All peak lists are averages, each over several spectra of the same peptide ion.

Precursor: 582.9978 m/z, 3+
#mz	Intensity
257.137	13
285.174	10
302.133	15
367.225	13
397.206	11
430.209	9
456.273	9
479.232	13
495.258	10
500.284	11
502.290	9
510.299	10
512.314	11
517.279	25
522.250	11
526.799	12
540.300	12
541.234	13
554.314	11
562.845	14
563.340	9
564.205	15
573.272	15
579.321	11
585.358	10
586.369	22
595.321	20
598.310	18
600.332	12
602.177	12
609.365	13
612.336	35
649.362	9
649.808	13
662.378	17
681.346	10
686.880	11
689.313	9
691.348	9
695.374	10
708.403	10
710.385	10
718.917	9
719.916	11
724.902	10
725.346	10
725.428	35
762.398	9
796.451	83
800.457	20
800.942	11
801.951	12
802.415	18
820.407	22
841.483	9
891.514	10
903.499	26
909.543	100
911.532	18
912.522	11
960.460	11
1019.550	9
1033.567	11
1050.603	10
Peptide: FYIAETILAIQSIHK 99%
Stretches of unproven order: E5-T6, Q11-H14
Annotated peaks: internal AET (302.133), b4 (495.258), y5-NH3 (595.321), y5 (612.336), y12++ (662.378), y6-NH3 (708.403), y13++ (718.917), b6 (725.346), y6 (725.428), y7 (796.451), y14++ (800.457), b14++ (800.942), b7-H2O (820.407), y8-H2O (891.514), y8 (909.543)

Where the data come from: Material from Zea mays was analysed. Frag. method: CID.